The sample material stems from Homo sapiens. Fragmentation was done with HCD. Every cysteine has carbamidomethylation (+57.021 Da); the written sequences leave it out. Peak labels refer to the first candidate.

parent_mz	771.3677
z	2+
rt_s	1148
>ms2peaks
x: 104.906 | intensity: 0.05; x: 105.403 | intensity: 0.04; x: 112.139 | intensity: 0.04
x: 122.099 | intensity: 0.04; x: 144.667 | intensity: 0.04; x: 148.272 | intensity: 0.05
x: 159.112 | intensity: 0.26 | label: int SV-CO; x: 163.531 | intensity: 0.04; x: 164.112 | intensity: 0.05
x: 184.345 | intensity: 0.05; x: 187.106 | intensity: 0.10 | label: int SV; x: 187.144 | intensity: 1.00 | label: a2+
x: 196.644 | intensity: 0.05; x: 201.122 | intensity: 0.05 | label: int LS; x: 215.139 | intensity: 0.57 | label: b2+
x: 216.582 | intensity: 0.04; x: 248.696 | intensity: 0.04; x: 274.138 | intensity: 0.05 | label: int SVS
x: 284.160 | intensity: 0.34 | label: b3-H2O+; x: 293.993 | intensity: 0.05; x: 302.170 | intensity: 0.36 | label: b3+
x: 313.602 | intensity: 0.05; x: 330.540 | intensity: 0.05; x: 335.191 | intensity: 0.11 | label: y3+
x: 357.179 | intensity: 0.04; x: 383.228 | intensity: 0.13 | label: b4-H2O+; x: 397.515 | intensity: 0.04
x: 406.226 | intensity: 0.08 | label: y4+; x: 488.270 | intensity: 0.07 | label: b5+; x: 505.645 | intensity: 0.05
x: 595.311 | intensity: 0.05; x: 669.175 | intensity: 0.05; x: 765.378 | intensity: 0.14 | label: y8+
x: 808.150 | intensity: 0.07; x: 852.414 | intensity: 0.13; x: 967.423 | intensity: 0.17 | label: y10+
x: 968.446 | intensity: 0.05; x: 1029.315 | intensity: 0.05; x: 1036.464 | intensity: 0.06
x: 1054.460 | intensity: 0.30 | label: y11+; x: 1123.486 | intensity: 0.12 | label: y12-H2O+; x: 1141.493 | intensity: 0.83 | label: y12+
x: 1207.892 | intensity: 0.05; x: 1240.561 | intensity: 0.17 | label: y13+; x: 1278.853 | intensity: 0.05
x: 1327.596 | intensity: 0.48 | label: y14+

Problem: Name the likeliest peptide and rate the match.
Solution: TLSVSSDSGNSTASTK
How sure: almost certain, 99%
Could also be: none